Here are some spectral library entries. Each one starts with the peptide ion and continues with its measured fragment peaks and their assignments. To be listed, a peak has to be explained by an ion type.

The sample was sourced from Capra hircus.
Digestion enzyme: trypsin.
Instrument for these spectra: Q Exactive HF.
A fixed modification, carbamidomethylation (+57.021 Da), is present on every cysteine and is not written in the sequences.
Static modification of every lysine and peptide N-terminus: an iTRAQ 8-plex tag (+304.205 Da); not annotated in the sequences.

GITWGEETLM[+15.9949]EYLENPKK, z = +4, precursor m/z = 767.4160
1178.590 / 29 b8; 1160.585 / 42 b8-H2O; 1077.551 / 33 b7; 980.661 / 24 y3; 948.501 / 71 b6; 819.460 / 44 b5; 762.439 / 49 b4; 750.451 / 25 y7^2+; 734.441 / 18 a4; 668.921 / 42 y6^2+
612.378 / 17 y5^2+; 603.371 / 13 y5-H2O^2+; 576.364 / 73 b3; 558.350 / 47 b3-H2O; 547.859 / 41 y4^2+; 490.835 / 90 y3^2+; 475.315 / 100 b2; 451.313 / 70 y1; 447.316 / 33 a2; 440.146 / 17 int. M[+15.9949]EY
362.228 / 59 b1; 305.208 / 36 whole tag; 277.086 / 34 int. M[+15.9949]E; 249.090 / 13 int. M[+15.9949]E-CO; 243.134 / 12 int. LE; 187.072 / 25 int. GE; 159.092 / 62 W immonium; 159.077 / 17 int. GE-CO; 136.076 / 47 Y immonium; 102.055 / 47 E immonium
Estimated probability: 0.99

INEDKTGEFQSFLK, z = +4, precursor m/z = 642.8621
920.485 / 11 b11-H2O^2+; 885.973 / 11 b10^2+; 821.943 / 15 b9^2+; 798.498 / 14 y4; 776.404 / 23 b4; 748.408 / 53 b8^2+; 711.465 / 11 y3; 683.887 / 17 b7^2+; 661.376 / 8 b3; 655.377 / 13 b6^2+
646.373 / 7 b6-H2O^2+; 604.853 / 28 b5^2+; 564.398 / 50 y2; 532.335 / 15 b2; 451.313 / 100 y1; 418.292 / 46 b1; 390.297 / 6 a1; 305.208 / 33 whole tag; 288.117 / 6 int. TGE; 282.702 / 5 y2^2+
216.096 / 5 int. QS; 198.088 / 7 int. QS-H2O; 187.071 / 7 int. GE; 102.055 / 19 E immonium; 101.071 / 19 Q immonium
Estimated probability: 0.99

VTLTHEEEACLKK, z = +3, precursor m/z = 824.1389
985.552 / 12 b6; 883.603 / 16 y2; 719.455 / 39 b4; 701.450 / 28 b4-H2O; 658.340 / 15 b9^2+ iso1; 657.842 / 12 b9^2+; 622.330 / 17 b8^2+; 618.406 / 27 b3; 600.398 / 16 b3-H2O; 557.803 / 11 b7^2+
505.326 / 34 b2; 493.282 / 27 b6^2+; 487.316 / 34 b2-H2O; 451.315 / 52 y1; 428.761 / 17 b5^2+; 419.759 / 13 b5-H2O^2+; 404.278 / 88 b1; 376.282 / 20 a1; 305.210 / 53 whole tag; 133.043 / 8 C(cam) immonium
110.071 / 100 H immonium
Estimated probability: 0.99

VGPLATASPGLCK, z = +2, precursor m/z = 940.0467
1475.806 / 12 y12; 1418.795 / 5 y11; 1208.663 / 7 y9; 1137.627 / 9 y8; 1036.571 / 10 y7; 1001.590 / 15 b8; 983.574 / 12 b8-H2O; 973.594 / 5 a8; 965.537 / 21 y6; 914.559 / 13 b7
896.540 / 5 b7-H2O; 878.504 / 63 y5; 843.521 / 14 b6; 825.501 / 7 b6-H2O; 781.449 / 7 y4; 742.473 / 23 b5; 724.429 / 7 y3; 714.479 / 6 a5; 671.434 / 24 b4; 643.442 / 15 a4
611.345 / 23 y2; 461.299 / 43 b2; 451.314 / 25 y1; 428.196 / 10 int. PGLC; 404.277 / 100 b1; 376.281 / 28 a1; 339.202 / 4 int. GPLA; 268.166 / 10 int. GPL; 242.113 / 5 int. SPG; 155.082 / 13 int. GP
133.043 / 5 C(cam) immonium
Estimated probability: 0.99